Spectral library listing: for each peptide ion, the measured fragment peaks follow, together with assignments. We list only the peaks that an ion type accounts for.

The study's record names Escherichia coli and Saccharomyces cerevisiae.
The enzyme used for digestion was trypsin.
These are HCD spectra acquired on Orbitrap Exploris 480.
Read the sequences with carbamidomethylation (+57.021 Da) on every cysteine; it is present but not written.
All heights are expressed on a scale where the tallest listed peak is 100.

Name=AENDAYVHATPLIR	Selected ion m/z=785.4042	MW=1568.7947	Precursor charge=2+
| 136.0764 | 4 | [Y immonium]
| 158.0924 | 3 | [y1-NH3+]
| 173.0923 | 12 | [a2+]
| 175.1190 | 21 | [y1+]
| 201.0867 | 21 | [b2+]
| 209.1030 | 2 | [internal HA]
| 230.0779 | 8 | [internal ND]
| 301.1137 | 13 | [internal NDA]
| 315.1293 | 3 | [b3+]
| 341.1092 | 3 | [internal END-H2O]
| 359.1225 | 3 | [internal END]
| 400.1952 | 3 | [internal YVH]
| 404.2457 | 17 | [y7++]
| 412.1451 | 5 | [b4-H2O+]
| 413.1322 | 5 | [b4-NH3+]
| 430.1588 | 19 | [b4+]
| 453.7802 | 8 | [y8++]
| 464.1789 | 4 | [internal NDAY]
| 473.1982 | 5 | [a5+]
| 481.3145 | 4 | [y4-NH3+]
| 483.1852 | 3 | [b5-H2O+]
| 484.1714 | 8 | [b5-NH3+]
| 498.3392 | 28 | [y4+]
| 501.1934 | 14 | [b5+]
| 570.8279 | 8 | [y10++]
| 599.3851 | 22 | [y5+]
| 628.3402 | 6 | [y11++]
| 647.2339 | 5 | [b6-NH3+]
| 652.4054 | 3 | [y6-H2O+]
| 664.2504 | 12 | [b6+]
| 670.4255 | 53 | [y6+]
| 685.3657 | 10 | [y12++]
| 763.3246 | 4 | [b7+]
| 776.3953 | 6 | [prec-H2O++]
| 790.4599 | 4 | [y7-NH3+]
| 807.4839 | 100 | [y7+]
| 872.3883 | 6 | [a8+]
| 900.3802 | 8 | [b8+]
| 906.5482 | 47 | [y8+]
| 971.4227 | 7 | [b9+]
| 1069.6169 | 34 | [y9+]
| 1072.4661 | 5 | [b10+]
| 1140.6567 | 11 | [y10+]
| 1255.6672 | 7 | [y11+]
Probability correct: 99%